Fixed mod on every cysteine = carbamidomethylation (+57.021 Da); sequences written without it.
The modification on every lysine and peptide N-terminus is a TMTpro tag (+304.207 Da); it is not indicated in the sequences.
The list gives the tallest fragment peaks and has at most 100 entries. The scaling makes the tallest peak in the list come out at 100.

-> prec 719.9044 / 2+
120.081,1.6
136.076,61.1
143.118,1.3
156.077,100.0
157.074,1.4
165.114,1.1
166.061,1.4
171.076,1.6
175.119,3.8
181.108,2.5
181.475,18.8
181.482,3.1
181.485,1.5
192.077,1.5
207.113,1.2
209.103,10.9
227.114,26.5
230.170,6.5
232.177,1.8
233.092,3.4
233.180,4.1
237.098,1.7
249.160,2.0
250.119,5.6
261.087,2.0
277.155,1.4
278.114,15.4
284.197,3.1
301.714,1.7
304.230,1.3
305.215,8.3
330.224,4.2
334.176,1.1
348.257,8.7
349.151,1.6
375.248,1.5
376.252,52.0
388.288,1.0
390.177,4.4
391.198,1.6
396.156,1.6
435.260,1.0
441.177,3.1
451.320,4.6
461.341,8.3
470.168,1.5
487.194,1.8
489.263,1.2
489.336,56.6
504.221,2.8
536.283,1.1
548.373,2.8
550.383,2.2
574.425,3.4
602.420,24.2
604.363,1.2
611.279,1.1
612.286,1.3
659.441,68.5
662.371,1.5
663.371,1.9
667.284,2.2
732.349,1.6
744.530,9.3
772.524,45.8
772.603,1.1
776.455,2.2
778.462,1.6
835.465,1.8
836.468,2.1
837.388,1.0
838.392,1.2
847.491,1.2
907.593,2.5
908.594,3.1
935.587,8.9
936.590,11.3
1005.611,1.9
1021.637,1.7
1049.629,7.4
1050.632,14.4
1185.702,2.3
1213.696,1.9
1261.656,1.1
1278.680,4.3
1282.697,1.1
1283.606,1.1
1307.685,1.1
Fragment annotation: 136.076: imm(Y) | 156.077: y1 | 209.103: y2-H2O | 227.114: y2 | 249.160: internal-LY-CO | 250.119: internal-YN-CO | 277.155: internal-LY | 278.114: internal-YN | 284.197: internal-IIG | 305.215: whole tag | 334.176: internal-GLY | 348.257: a1 | 349.151: internal-NYA | 376.252: b1 | 390.177: y3 | 391.198: internal-LYN | 441.177: internal-YNY | 461.341: a2 | 487.194: y4-NH3 | 489.336: b2 | 504.221: y4 | 574.425: a3 | 602.420: b3 | 659.441: b4 | 667.284: y5 | 744.530: a5 | 772.524: b5 | 837.388: y7 | 907.593: a6 | 935.587: b6 | 1021.637: a7 | 1049.629: b7
Peptide candidates:
- AIIGLYNYAH 99%
Monoisotopic mass: 1437.7941 Da; Precursor error: +0.1 ppm; Cleavages seen: 9 of 9; Measured neutral mass: 1437.794 Da; Specificity: one end was not made by the enzyme

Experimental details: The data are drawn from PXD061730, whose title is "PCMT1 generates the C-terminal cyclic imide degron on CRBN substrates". Species listed for the study: Homo sapiens and Mus musculus. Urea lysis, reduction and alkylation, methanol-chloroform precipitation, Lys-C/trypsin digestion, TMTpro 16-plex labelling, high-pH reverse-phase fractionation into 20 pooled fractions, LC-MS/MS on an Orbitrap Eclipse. Experimental condition: run type: fraction series; material: hippocampus; tmt channels: wild type and Crbn knockout mice (4 each); fraction: 7. The digestion used trypsin. Recorded with HCD fragmentation (instrument: Orbitrap Eclipse).